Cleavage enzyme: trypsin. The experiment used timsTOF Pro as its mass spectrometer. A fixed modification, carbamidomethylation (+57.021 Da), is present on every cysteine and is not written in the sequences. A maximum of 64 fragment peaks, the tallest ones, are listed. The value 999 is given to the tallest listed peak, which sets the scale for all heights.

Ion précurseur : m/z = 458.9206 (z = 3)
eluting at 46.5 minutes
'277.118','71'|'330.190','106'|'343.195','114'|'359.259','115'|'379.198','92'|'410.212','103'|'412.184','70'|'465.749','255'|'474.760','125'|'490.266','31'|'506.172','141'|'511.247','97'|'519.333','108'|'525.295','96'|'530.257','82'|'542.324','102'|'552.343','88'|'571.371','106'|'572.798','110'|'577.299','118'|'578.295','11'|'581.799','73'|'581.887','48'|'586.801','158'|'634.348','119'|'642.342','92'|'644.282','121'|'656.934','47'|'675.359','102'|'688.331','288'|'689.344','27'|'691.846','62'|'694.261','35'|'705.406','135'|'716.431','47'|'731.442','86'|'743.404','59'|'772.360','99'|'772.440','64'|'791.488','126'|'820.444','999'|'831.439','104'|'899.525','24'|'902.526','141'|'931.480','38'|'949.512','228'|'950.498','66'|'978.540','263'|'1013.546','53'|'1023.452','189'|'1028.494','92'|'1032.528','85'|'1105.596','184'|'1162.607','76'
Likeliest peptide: VLDVQSVDKFPK - 98%
Modified residues: none; Chemical formula: C63H103N15O19; Calculated monoisotopic mass: 1373.7555 Da; Cleavages seen: 6 of 11; Precursor neutral mass: 1373.740 Da; Residues whose order the peaks leave open: V1-L2, D3-V4, K9-K12
Identified fragments: 820.44 y7 | 465.75 y8-18^2 | 474.76 y8^2 | 634.35 y5 | 343.20 int VDK | 572.80 y10-18^2 | 519.33 y4 | 642.34 b6 | 1162.61 y10 | 581.80 y10^2 | 931.48 y8-17 | 490.27 int VDKF